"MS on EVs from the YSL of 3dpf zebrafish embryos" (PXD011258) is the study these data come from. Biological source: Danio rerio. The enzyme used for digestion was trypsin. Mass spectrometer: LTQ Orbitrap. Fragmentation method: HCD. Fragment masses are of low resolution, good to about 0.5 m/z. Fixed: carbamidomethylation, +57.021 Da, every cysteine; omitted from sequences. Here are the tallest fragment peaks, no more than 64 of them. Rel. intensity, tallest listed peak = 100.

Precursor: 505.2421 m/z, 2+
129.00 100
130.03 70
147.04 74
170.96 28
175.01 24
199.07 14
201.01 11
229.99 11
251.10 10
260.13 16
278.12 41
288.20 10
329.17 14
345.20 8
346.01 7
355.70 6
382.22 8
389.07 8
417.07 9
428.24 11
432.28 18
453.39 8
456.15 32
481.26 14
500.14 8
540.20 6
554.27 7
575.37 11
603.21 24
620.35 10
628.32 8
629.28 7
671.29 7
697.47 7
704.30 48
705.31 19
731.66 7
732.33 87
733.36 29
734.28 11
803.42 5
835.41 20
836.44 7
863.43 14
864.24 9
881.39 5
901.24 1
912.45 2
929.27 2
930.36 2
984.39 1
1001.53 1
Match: (+42.01)-RQEFEMK
How sure: leaning, 75%
Runners-up: none close
Neutral mass: 1008.470 Da
Identified fragments: y1 147.04 | y2 278.12 | y4 554.27 | b1 199.07 | b3 456.15 | b4 603.21 | b5 732.33 | b6 863.43 | b6++ 432.28 | y1-H2O 129.00 | y2-H2O 260.13 | y3-H2O 389.07 | a1 170.96 | a3 428.24 | a5 704.30 | b5 isotope 733.36 | b6 isotope 864.24